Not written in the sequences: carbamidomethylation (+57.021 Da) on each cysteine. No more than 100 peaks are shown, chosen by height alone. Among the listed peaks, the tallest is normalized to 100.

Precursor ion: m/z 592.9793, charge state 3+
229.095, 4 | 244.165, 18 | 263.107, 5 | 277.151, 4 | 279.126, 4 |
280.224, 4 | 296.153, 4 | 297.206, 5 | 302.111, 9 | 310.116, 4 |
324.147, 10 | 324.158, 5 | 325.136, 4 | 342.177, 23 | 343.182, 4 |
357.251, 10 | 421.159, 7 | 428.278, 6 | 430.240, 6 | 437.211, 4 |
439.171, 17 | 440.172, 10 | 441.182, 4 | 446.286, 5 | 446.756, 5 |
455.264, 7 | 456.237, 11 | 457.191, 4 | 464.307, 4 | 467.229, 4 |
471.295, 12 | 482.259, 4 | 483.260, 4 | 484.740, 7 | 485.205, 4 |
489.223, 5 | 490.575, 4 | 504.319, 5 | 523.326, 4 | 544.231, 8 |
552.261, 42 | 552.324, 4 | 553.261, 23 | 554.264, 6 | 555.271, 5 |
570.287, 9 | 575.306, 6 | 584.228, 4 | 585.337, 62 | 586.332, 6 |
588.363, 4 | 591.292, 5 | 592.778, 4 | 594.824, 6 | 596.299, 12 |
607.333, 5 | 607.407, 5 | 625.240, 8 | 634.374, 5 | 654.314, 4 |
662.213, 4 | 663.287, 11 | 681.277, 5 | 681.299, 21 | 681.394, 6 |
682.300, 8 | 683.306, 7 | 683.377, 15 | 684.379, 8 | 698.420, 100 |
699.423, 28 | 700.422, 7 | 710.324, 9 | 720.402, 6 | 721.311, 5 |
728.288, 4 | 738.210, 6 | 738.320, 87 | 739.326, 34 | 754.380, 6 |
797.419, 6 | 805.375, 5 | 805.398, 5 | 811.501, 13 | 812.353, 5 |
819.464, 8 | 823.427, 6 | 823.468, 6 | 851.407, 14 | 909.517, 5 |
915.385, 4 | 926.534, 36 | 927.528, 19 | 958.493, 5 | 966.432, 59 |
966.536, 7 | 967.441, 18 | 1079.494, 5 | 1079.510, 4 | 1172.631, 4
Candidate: HWDIEGLDILNNLPK
Estimated confidence: 99%
Chemical formula: C81H125N21O24 | Calculated monoisotopic mass: 1775.9206 Da | Matched intensity: 66% | Cleavages seen: 12 of 14 | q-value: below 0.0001 | Observed mass: 1775.916 Da | Stretches of unproven order: H1-W2, P14-K15
Peak assignments:
698.420  y6
738.320  b6
585.337  y5
966.432  b8
552.261  b4
926.534  y8
739.326  b6 M+1
699.423  y6 M+1
342.177  LNN internal
553.261  b4 M+1
681.299  b5
967.441  b8 M+1
244.165  y2
439.171  b3
851.407  b7
811.501  y7
471.295  y4
663.287  b5-H2O
324.147  b2
357.251  y3
440.172  b3 M+1
302.111  WD internal
710.324  a6
682.300  b5 M+1
421.159  b3-H2O
700.422  y6 M+2
455.264  y8-NH3++
681.394  y6-NH3
554.264  b4 M+2
909.517  y8-NH3
229.095  NN internal
343.182  LNN internal M+1
296.153  a2
1079.510  b9

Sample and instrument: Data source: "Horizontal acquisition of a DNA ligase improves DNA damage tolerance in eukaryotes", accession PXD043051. The sample comes from Adineta vaga. Recorded for this sample: material: whole animal soluble protein extract. Digestion enzyme: trypsin. The measurements were made on timsTOF Pro.